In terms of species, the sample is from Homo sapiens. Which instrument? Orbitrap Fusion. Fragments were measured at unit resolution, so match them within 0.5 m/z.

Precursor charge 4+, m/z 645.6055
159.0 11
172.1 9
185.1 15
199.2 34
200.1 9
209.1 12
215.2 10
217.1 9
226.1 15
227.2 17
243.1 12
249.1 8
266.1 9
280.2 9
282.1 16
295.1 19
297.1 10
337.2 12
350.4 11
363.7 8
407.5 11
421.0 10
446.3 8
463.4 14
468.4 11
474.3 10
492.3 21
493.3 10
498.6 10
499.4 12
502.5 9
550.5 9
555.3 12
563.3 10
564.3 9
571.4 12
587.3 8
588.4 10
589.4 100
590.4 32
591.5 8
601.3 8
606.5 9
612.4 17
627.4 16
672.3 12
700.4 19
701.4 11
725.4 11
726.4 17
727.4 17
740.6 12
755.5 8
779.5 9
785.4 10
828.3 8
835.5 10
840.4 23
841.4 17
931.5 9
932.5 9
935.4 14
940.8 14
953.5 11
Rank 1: LLAHQHPQAINQQFLNHPPIPR(+10.01) (high, 99%)
Mods: a heavy SILAC label on R22; Elemental formula: C111[13C]6H181N33[15N]4O29; Calculated monoisotopic mass: 2578.3909 Da; Mass error: +0.8 ppm; Share of listed intensity explained: 48%; Backbone bonds with an ion: 14 of 21; Source protein: DNA-binding protein SATB2 (SATB2, Q9UPW6); Neutral mass: 2578.393 Da
Identified fragments: y(5) (589.4), a(2) (199.2), y(5)+i (590.4), y(7) (840.4), y(4) (492.3), b(6) (700.4), b(2) (227.2), y(6) (726.4), b(11)²⁺ (612.4), y(2) (282.1), y(1) (185.1), y(16)²⁺ (940.8), b(8)²⁺ (463.4), b(13)²⁺ (740.6), b(10)²⁺ (555.3), y(8) (953.5), b(6)+i (701.4), y(4)-H2O (474.3), b(5) (563.3), b(7)-H2O (779.5), b(3)-H2O (280.2)